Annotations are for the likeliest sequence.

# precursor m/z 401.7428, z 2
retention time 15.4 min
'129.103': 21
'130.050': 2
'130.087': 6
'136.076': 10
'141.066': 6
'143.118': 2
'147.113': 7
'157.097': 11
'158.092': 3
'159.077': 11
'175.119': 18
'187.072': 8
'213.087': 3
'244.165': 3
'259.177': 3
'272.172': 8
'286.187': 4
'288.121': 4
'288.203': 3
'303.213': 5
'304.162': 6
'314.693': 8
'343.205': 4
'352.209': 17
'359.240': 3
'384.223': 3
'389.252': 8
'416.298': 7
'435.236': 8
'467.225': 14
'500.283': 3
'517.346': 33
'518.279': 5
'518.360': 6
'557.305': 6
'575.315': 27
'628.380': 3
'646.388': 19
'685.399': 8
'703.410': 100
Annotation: [(147.11, "y1 +K"), (303.21, "y2 +R"), (416.30, "y3 +I"), (517.35, "y4 +T"), (259.18, "y4++"), (646.39, "y5 +E"), (703.41, "y6 +G"), (352.21, "y6++"), (157.10, "b2 +VG"), (130.09, "y1-NH3"), (286.19, "y2-NH3"), (628.38, "y5-H2O"), (314.69, "y5-H2O++"), (685.40, "y6-H2O"), (343.21, "y6-H2O++"), (129.10, "a2"), (159.08, "internal-GE-CO"), (187.07, "internal-GE"), (288.12, "internal-GET"), (500.28, "internal-ETIR")]
Assignment: VGETIRK [99%]
Modifications: none | Elemental formula: C34H63N11O11 | Calculated monoisotopic mass: 801.4709 Da | Mass error: +0.2 ppm | Bond coverage: 6 of 6 | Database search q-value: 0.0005 | Protein match: Sodium-dependent phosphate transporter 2 (SLC20A2, Q08357) | Location: 66-72 | Observed mass: 801.471 Da

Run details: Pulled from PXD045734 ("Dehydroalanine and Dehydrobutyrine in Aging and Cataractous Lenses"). The specimen is from Homo sapiens. Sample conditions: material: lens fiber cells; extract: urea-insoluble fraction. Proteolytic enzyme: trypsin. Measured on Q Exactive (HCD).